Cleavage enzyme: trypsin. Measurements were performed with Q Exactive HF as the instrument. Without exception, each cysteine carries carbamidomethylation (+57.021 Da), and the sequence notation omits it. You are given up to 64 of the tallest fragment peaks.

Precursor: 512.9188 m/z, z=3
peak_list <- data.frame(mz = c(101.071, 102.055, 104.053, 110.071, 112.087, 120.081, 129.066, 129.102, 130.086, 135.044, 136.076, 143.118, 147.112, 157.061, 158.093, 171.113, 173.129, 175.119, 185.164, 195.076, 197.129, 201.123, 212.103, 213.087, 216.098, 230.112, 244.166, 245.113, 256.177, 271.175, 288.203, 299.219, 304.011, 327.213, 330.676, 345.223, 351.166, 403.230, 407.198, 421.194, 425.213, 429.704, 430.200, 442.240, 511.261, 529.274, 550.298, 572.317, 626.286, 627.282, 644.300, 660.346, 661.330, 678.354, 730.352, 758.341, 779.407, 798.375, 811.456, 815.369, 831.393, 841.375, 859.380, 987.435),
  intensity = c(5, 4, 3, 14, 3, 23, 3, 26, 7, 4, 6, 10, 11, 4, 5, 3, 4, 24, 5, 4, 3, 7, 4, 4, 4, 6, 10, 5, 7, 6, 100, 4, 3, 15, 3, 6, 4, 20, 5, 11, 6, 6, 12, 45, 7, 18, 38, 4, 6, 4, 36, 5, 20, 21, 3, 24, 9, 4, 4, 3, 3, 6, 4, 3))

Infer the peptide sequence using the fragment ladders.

Charge 3+ and m/z 512.9188 put the neutral mass of the precursor at 1535.735 Da.

The y-ion series, read from the C-terminus, with a start of 19.018 (water plus a proton):
y1 175.119: +156.101 = R
y2 288.203: +113.084 = L/I
y3 403.230: +115.027 = D
y4 550.298: +147.068 = F
y5 678.354: +128.056 = Q
y6 779.407: +101.053 = T
MH+ exceeds the last y ion by 757.33, corresponding to unidentified residues

b ladder, read from the N-terminal end, beginning with a proton (1.007):
b2 256.177: +255.170 = a gap that could be R + V
b3 327.213: +71.036 = A
b4 442.240: +115.027 = a mass that would fit D
b5 529.274: +87.034 = S
b6 644.300: +115.026 = D
b7 758.341: +114.041 = N

Combined: {255.170}A{115.027}SDNTQFDLR. These steps give only the mass of each gap. L is written for L/I.

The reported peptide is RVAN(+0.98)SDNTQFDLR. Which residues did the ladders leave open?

255.170 = RV (calculated 255.170)
115.027 = N(+0.98) (calculated 115.027)
The peptide's calculated mass is 1535.733 Da.

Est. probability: 0.99
Peak labels: {"175.119": "y1", "288.203": "y2", "403.230": "y3", "550.298": "y4", "678.354": "y5", "779.407": "y6", "256.177": "b2", "327.213": "b3", "442.240": "b4", "529.274": "b5", "644.300": "b6", "758.341": "b7", "430.200": "b8²⁺", "158.093": "y1-NH3", "271.175": "y2-NH3", "660.346": "y5-H2O", "661.330": "y5-NH3", "330.676": "y5-H2O²⁺", "120.081": "b2-NH3²⁺", "425.213": "b4-NH3", "511.261": "b5-H2O", "626.286": "b6-H2O", "841.375": "b8-H2O", "421.194": "b8-H2O²⁺", "299.219": "a3", "730.352": "a7", "143.118": "int(VA-CO)", "171.113": "int(VA)", "212.103": "int(TQ-H2O)", "216.098": "int(NT)", "230.112": "int(TQ)", "101.071": "imm(Q)", "112.087": "imm(R-NH3)"}